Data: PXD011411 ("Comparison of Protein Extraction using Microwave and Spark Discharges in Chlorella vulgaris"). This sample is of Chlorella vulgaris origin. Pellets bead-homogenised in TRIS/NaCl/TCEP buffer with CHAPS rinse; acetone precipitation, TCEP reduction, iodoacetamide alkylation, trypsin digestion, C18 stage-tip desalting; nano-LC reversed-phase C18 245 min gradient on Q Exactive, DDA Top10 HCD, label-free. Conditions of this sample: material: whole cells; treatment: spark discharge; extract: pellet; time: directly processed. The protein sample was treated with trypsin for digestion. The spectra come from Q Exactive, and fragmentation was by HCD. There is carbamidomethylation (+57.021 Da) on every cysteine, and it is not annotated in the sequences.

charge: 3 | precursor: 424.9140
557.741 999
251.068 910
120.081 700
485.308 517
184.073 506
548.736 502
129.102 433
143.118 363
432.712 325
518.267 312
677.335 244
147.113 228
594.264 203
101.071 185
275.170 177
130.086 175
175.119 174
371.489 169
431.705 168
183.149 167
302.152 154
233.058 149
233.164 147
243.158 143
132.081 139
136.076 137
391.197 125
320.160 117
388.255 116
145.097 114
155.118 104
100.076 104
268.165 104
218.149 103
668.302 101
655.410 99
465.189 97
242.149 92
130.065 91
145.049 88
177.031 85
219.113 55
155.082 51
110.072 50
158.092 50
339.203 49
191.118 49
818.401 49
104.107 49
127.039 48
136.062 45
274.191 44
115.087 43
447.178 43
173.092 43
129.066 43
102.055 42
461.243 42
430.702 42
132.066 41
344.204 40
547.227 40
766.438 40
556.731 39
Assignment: ATFAVQGLPLGAK (prob. 0.99)
Molecular formula: C59H97N15O16 | Precursor mass error: -2.8 ppm | Intensity explained: 35% | Cleavages seen: 9 of 12 | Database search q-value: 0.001 | Organism: Chlorella vulgaris | Neutral mass: 1271.720 Da
Explained peaks: F immonium 120.081 | y5 485.308 | y1-18 129.102 | y1 147.113 | Q immonium 101.071 | y3 275.170 | y1-17 130.086 | b3-18 302.152 | y5(2+) 243.158 | b4 391.197 | b3 320.160 | y4 388.255 | a2 145.097 | int(GLP) 268.165 | y2 218.149 | y7 655.410 | int(LGA) 242.149 | b2-18 155.082 | int(PLGA) 339.203 | b2 173.092 | y8-17 766.438